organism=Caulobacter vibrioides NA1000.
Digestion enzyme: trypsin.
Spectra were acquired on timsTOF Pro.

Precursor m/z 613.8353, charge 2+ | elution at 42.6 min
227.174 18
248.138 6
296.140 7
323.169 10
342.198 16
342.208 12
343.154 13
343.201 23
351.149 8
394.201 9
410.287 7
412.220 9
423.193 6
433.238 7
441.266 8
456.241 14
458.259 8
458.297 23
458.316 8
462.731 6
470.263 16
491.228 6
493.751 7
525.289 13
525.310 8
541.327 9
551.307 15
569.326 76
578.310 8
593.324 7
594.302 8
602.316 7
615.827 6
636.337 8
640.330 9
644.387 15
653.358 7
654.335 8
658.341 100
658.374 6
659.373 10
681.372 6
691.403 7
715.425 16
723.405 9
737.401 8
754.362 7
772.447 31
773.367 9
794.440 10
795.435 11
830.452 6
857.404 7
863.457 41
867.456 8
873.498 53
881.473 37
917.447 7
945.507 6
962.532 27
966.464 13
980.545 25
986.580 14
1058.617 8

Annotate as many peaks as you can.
{"433.238": "y4", "658.341": "y7", "227.174": "b2", "342.198": "b3", "441.266": "b4", "569.326": "b5", "723.405": "b7", "794.440": "b8", "881.473": "b9", "980.545": "b10", "640.330": "y7-H2O", "867.456": "y9-H2O", "863.457": "b9-H2O", "962.532": "b10-H2O", "412.220": "int(PGASV)"}

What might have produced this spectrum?
LLDVQPGASVLD, probability 99%

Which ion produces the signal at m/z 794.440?
Ion: b8. m/z: 794.440. Corresponds to the first 8 residues (LLDVQPGA), charge 1+.